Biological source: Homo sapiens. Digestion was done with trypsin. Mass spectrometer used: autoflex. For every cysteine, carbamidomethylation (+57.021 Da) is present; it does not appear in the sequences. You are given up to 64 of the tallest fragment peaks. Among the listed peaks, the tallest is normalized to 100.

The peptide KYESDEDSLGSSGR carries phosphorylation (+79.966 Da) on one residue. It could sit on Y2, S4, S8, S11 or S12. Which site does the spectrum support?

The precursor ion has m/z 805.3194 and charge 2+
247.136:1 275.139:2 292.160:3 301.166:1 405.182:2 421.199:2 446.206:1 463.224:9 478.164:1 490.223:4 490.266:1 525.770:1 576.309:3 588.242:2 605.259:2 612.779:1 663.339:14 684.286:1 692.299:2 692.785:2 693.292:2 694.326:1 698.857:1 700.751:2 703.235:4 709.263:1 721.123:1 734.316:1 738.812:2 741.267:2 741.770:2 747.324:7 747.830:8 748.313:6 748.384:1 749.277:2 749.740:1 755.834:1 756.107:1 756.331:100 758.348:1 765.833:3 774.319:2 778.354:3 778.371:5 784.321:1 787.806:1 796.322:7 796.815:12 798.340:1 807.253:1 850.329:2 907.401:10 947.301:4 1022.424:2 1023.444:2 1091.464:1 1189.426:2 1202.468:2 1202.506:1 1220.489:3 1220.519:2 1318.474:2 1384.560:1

S4 fits b(2)+ at 292.160, y(11)+ at 1189.426 and y(12)+ at 1318.474; the alternative, Y2, fails to. S4, not S8, is consistent with y(7)+ at 663.339, y(8)+ at 778.371 and y(9)+ at 907.401. Ion(s) y(5)+ at 463.224, y(7)+ at 663.339 and y(9)+ at 907.401: match for S4, no match for S11. The site is S4, and the peptide is written KYES(ph)DEDSLGSSGR.

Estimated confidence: almost certain
Annotated peaks:
275.139: b(2)-NH3+
292.160: b(2)+
301.166: y(3)-H2O+
446.206: y(5)-NH3+
463.224: y(5)+
490.223: b(4)-H3PO4+
576.309: y(6)+
605.259: b(5)-H3PO4+
663.339: y(7)+
692.299: y(13)-H3PO4++
703.235: b(5)+
709.263: b(13)-H2O++
741.267: y(13)++
741.770: y(13)++ isotope
756.331: parent-H3PO4++
778.371: y(8)+
796.322: parent-H2O++
796.815: parent-NH3++
907.401: y(9)+
947.301: b(7)+
1022.424: y(10)+
1091.464: y(11)-H3PO4+
1189.426: y(11)+
1220.489: y(12)-H3PO4+
1318.474: y(12)+